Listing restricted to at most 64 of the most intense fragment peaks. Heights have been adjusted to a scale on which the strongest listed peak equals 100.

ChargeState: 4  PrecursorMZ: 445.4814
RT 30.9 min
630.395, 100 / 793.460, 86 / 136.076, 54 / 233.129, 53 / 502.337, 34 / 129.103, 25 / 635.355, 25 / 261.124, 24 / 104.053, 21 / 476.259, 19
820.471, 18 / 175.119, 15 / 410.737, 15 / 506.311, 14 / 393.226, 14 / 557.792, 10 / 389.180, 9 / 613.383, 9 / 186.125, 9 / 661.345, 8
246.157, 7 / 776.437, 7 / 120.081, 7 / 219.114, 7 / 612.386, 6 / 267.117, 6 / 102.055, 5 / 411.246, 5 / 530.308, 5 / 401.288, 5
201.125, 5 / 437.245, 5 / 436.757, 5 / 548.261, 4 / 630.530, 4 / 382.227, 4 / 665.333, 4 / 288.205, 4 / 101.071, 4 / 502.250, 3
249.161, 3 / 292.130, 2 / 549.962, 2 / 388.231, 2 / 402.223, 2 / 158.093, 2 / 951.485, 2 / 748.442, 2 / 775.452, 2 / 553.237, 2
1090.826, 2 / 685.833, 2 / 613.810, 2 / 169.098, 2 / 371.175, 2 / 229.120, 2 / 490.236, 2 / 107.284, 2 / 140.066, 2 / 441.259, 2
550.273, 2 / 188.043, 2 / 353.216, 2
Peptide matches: {"MKLYEYMGKELFAR": "near certain, 99%"}
Elemental formula: C82H127N19O21S2
Calculated monoisotopic mass: 1777.8895 Da
Explained intensity: 34%
Bond coverage: 10 of 13
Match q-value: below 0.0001
From protein: Succinate--CoA ligase [ADP-forming] subunit beta (sucC, A0A1M6BK30)
Location: 1-14
Peak annotations:
* 175.119 = y1
* 246.157 = y2
* 393.226 = y3
* 506.311 = y4
* 635.355 = y5
* 382.227 = y6^2
* 820.471 = y7
* 410.737 = y7^2
* 476.259 = y8^2
* 557.792 = y9^2
* 549.962 = y13^3
* 665.333 = b5
* 158.093 = y1-NH3
* 402.223 = y7-NH3^2
* 102.055 = imm(E)
* 104.053 = imm(M)
* 120.081 = imm(F)
* 136.076 = imm(Y)

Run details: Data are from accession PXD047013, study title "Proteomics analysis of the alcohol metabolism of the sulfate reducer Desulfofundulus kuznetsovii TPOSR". Sampled organism(s): Desulfofundulus sp. TPOSR. For digestion, trypsin was used. The instrument was Orbitrap Exploris 480, and the fragmentation method was HCD.